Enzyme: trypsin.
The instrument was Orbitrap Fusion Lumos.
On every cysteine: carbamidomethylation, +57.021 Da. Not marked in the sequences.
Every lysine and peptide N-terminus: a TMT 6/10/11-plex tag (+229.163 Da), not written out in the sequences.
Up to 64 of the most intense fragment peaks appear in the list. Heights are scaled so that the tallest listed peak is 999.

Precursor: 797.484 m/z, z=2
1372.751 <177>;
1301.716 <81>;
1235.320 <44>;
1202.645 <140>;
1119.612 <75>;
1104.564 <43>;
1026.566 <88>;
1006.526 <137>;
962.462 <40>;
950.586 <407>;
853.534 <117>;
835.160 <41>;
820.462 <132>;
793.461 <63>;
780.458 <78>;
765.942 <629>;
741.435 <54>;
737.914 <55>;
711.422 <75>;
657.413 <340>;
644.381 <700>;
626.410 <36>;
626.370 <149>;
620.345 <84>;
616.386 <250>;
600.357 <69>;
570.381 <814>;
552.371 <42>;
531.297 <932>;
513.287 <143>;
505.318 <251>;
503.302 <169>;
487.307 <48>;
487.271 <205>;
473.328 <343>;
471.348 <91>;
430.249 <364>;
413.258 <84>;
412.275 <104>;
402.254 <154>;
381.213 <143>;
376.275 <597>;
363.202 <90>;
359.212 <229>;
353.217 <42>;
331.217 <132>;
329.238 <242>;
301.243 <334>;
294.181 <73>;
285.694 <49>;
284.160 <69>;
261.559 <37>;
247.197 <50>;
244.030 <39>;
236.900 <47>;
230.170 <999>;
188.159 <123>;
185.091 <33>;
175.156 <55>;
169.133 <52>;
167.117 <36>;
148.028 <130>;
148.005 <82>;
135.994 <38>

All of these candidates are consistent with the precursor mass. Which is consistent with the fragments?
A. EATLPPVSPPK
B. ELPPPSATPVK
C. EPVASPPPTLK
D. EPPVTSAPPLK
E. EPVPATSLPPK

The answer is A.

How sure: near certain, 99%
What each peak is: 185.09: internal-SP; 230.17: tag ion; 284.16: internal-PVS; 294.18: internal-PPV; 331.22: a1; 359.21: b1; 376.28: y1; 381.21: internal-PPVS; 402.25: a2; 430.25: b2; 473.33: y2; 503.30: a3; 513.29: b3-H2O; 531.30: b3; 552.37: y3-H2O; 570.38: y3; 616.39: a4; 626.37: b4-H2O; 644.38: b4; 657.41: y4; 741.44: b5; 853.53: y6; 950.59: y7